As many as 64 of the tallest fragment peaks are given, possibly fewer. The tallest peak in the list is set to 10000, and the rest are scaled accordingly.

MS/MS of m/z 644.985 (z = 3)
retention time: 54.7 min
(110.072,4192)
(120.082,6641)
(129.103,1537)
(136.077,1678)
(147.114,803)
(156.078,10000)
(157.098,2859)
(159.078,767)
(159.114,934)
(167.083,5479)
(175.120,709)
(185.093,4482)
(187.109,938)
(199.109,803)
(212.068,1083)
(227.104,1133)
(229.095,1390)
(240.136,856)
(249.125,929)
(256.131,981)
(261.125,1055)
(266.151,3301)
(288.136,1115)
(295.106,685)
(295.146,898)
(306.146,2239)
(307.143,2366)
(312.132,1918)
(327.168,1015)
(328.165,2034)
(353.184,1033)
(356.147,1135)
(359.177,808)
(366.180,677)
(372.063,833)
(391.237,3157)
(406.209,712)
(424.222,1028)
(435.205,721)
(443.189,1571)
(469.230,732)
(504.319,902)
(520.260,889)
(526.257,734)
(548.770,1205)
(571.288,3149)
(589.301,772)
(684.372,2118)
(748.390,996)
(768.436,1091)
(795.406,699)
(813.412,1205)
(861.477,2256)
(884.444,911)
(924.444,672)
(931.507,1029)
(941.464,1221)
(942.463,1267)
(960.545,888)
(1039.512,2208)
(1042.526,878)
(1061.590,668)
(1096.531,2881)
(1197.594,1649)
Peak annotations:
- 156.078: y_1 +H
- 328.165: y_3 +TA
- 443.189: y_4 +D
- 571.288: y_5 +K
- 684.372: y_6 +L
- 813.412: y_7 +E
- 942.463: y_8 +E
- 1039.512: y_9 +P
- 520.260: y_9(2+)
- 1096.531: y_10 +G
- 548.770: y_10(2+)
- 185.093: b_2 +PS
- 589.301: b_6
- 795.406: y_7-18
- 924.444: y_8-18
- 167.083: b_2-18
- 266.151: b_3-18
- 353.184: b_4-18
- 424.222: b_5-18
- 157.098: a_2
- 159.078: int. SA
- 159.114: int. SV-28
- 187.109: int. SV
- 199.109: int. PE-28
- 227.104: int. PE
- 249.125: int. FT
- 256.131: int. TGP
- 288.136: int. SAF-18
- 295.146: int. FF
- 306.146: int. SAF
- 356.147: int. PEE
- 469.230: int. PEEL
- 110.072: H immonium
- 120.082: F immonium
Putative IDs:
  PSVSAFFTGPEELKDTAH: 99%
Chemical formula: C87H129N21O29; Matched intensity: 67%; From protein: Kelch repeat and BTB domain-containing protein 7 (KBTBD7, Q8WVZ9); Residues: 28-45; Protein's organism: Homo sapiens; Precursor neutral mass: 1931.933 Da; Order not shown by the fragments: P1-S2, V3-F6, F7-T8, T16-A17

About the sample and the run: The specimen is from Homo sapiens. Fragmentation method: HCD.